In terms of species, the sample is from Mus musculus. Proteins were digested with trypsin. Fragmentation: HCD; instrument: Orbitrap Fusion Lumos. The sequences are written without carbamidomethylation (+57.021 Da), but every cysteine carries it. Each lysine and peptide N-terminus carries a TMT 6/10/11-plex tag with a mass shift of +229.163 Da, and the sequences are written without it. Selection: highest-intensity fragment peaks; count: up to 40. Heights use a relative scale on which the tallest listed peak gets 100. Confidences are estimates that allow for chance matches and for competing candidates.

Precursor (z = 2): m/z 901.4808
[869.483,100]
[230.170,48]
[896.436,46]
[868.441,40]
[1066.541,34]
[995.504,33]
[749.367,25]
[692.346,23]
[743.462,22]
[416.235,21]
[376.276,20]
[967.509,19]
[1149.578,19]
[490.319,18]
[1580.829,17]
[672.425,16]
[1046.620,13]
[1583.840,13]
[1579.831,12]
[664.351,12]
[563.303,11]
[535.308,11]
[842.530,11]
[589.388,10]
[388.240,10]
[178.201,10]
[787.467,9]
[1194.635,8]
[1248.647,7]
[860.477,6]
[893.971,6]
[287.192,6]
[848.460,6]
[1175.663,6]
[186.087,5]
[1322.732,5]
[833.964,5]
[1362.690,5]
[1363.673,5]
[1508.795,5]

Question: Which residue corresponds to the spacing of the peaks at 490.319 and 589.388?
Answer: The spacing comes out at 99.069. That corresponds to valine (V), residue mass 99.068.

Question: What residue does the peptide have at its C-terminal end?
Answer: Lysine, i.e. K.

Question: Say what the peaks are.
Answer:
  230.170 tag ion
  287.192 b1
  376.276 y1
  388.240 a2
  416.235 b2
  490.319 y2
  535.308 a3
  563.303 b3
  589.388 y3
  664.351 a4
  672.425 y4-64
  692.346 b4
  743.462 y5-64
  749.367 b5
  842.530 y6-64
  868.441 a6
  869.483 prec-64^2
  896.436 b6
  967.509 a7
  995.504 b7
  1046.620 y8-64
  1066.541 b8
  1149.578 b9-64
  1175.663 y9-64
  1248.647 b10-64
  1322.732 y10-64
  1362.690 b11-64

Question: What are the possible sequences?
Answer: GEFEGFVAM[+15.9949]VNK
Estimated confidence: firm, 99%

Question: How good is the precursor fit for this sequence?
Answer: The m/z should be 901.4816 in theory, so the error is -0.9 ppm.